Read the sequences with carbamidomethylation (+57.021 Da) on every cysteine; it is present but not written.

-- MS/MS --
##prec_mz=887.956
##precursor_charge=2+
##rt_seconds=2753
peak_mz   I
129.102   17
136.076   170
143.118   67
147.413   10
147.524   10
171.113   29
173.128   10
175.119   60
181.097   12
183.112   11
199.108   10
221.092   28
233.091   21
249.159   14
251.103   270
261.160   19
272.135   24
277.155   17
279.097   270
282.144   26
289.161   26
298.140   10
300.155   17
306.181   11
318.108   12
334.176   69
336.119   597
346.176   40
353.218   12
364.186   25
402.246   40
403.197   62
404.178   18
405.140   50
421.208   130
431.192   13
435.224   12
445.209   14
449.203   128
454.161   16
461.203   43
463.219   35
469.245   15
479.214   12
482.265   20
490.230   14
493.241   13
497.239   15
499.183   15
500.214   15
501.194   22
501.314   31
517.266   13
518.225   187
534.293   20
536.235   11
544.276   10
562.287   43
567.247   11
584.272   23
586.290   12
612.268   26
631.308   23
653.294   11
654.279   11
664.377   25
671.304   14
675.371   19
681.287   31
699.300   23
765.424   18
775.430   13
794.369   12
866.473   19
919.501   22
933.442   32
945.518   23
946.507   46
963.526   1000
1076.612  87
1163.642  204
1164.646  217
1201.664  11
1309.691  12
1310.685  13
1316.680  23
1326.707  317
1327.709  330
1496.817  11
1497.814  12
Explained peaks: imm(Y) at 136.076, int. GI-CO at 143.118, int. GI at 171.113, y1 at 175.119, int. PT-H2O at 181.097, int. PT at 199.108, int. YG at 221.092, int. IY-CO at 249.159, a2 at 251.103, y2-NH3 at 272.135, int. IY at 277.155, b2 at 279.097, int. PTT-H2O at 282.144, y2 at 289.161, int. PTT at 300.155, b3-H2O at 318.108, int. YGI at 334.176, b3 at 336.119, int. IYS-H2O at 346.176, int. IYS at 364.186, y3 at 402.246, a4 at 421.208, b4-H2O at 431.192, b4 at 449.203, int. PTTY at 463.219, y8++ at 482.265, int. YGIY at 497.239, y4 at 501.314, int. PTTYV at 562.287, a5 at 584.272, b5 at 612.268, y5 at 664.377, a6 at 671.304, int. PTTYVI at 675.371, b6-H2O at 681.287, b6 at 699.300, y6 at 765.424, b7-H2O at 794.369, y7 at 866.473, y8-H2O at 945.518, y8-NH3 at 946.507, y8 at 963.526, y9 at 1076.612, y10 at 1163.642, y10 M+1 at 1164.646, y11 at 1326.707, y11 M+1 at 1327.709, y13 at 1496.817, y13 M+1 at 1497.814
Call: DYGIYSIPTTYVINR (prob. 0.99)
Formula: C82H123N19O25; Theoretical neutral mass: 1773.8938 Da; Cleavages seen: 13 of 14; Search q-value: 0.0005; Protein: Alkyl hydroperoxide reductase/ Thiol specific antioxidant/ Mal allergen (Cthe_1947, A3DGT6); Protein's organism: Acetivibrio thermocellus; Measured neutral mass: 1773.897 Da; Stretches of unproven order: D1-Y2

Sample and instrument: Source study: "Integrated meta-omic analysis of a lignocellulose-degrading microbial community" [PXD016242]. Sample conditions: organism: SEM1b microbial consortium (Ruminiclostridium thermocellum, Coprothermobacter proteolyticus, Methanothermobacter thermautotrophicus and others); material: cells from culture; medium: spruce cellulose medium; time: 13 h. Proteins were cut into peptides with trypsin. Spectra from Q Exactive, fragmentation method HCD.